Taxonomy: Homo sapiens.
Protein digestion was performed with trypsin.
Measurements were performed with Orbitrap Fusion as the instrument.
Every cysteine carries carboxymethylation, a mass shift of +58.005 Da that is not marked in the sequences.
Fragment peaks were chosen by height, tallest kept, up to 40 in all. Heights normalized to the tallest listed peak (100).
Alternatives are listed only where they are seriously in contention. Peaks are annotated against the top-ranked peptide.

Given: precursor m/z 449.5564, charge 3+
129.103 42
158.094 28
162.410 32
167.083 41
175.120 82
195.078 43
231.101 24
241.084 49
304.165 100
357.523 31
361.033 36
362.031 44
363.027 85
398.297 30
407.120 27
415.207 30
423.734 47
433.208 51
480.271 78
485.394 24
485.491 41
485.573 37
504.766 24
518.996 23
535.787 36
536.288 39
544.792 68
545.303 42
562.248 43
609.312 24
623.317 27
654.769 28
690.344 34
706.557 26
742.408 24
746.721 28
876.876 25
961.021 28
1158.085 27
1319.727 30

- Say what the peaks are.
  158.094 → y1-NH3
175.120 → y1
231.101 → a2
241.084 → b2-H2O
304.165 → y2
415.207 → y6-NH3++
423.734 → y6++
433.208 → y3
480.271 → y7++
535.787 → y8-H2O++
536.288 → y8-NH3++
544.792 → y8++
562.248 → y4
609.312 → y9++
690.344 → y5

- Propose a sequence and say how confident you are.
  EEELRKEEER
Confidence: 0.99

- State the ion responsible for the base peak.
  m/z 304.165 represents y2, namely the last 2 residues (ER), charge 1+.